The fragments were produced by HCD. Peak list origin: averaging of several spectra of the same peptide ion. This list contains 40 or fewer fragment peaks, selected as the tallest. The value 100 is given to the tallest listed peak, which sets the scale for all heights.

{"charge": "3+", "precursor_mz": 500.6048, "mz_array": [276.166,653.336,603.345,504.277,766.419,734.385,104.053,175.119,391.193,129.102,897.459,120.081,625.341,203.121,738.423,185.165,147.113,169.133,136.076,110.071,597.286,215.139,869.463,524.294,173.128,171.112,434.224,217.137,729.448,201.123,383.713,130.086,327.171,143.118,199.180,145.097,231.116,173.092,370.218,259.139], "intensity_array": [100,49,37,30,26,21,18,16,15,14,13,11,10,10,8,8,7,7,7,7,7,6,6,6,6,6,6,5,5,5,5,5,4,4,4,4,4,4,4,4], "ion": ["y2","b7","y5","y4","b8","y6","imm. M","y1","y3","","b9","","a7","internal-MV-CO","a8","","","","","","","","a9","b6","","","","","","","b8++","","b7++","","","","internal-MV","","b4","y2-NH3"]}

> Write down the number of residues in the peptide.
It has 14 residues.

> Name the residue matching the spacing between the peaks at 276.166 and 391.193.
Delta = 115.027; match: aspartate (D) (residue mass 115.027).

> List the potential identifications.
GRVGPGELMVIDTR (almost certain, 99%)

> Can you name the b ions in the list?
b4, b6, b7, b8 and b9.